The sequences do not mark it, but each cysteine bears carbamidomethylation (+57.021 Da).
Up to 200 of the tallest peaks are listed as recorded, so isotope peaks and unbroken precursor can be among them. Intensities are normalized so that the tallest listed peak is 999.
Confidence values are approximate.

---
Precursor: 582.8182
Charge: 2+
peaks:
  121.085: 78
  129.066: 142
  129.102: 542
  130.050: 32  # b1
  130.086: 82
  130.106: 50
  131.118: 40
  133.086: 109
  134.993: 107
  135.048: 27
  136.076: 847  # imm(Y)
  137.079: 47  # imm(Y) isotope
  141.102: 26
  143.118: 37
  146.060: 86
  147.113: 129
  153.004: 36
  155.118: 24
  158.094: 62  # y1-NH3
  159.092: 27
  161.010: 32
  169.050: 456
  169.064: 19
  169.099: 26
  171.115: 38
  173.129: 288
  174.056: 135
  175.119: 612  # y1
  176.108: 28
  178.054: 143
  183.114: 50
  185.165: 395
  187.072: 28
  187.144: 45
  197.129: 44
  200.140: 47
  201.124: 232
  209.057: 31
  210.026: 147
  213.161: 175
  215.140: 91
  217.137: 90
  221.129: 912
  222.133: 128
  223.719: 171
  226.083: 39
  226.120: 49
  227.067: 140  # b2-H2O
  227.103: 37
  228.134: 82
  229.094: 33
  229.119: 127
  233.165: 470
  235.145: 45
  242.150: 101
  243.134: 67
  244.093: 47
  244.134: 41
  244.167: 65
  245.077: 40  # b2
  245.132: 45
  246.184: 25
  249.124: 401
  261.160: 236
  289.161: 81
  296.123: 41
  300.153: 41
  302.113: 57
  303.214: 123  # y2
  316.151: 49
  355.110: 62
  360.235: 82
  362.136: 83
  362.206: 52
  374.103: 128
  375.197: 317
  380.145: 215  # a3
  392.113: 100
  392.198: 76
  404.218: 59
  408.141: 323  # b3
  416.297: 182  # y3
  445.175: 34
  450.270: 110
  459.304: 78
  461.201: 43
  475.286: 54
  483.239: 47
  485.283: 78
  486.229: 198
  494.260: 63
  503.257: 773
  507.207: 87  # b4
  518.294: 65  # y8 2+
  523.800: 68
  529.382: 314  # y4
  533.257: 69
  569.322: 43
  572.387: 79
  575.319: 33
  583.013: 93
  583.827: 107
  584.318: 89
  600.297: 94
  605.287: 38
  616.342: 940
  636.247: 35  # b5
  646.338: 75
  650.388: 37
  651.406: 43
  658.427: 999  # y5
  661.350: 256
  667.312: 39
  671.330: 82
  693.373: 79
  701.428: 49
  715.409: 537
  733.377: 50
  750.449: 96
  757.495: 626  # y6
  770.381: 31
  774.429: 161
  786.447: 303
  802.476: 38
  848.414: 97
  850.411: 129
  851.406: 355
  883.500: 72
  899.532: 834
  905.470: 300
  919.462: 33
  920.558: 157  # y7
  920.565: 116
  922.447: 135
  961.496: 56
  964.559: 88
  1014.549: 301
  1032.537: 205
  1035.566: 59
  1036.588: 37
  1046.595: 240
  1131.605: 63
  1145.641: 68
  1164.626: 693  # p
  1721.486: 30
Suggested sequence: [Acetyl]-SDYVELLKR, 0.99
Mods: acetylation on the N-terminus
Formula: C52H85N13O17
Theoretical neutral mass: 1163.6186 Da
Precursor error: +2.8 ppm
Matched intensity: 25%
Bonds covered: 8 of 8
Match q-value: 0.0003
Taxon: Saccharomyces cerevisiae
Neutral mass: 1163.622 Da
Residues whose order the peaks leave open: none

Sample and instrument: Species in the dataset: Chlamydomonas reinhardtii and Saccharomyces cerevisiae. Sample conditions: material: cell lysate; medium: full medium with 2% glucose; extract: GFP-Trap co-immunoprecipitation, on-bead tryptic digest. Protease: trypsin. MS used: Q Exactive HF. Note that fragments of known charge are reported as if singly charged.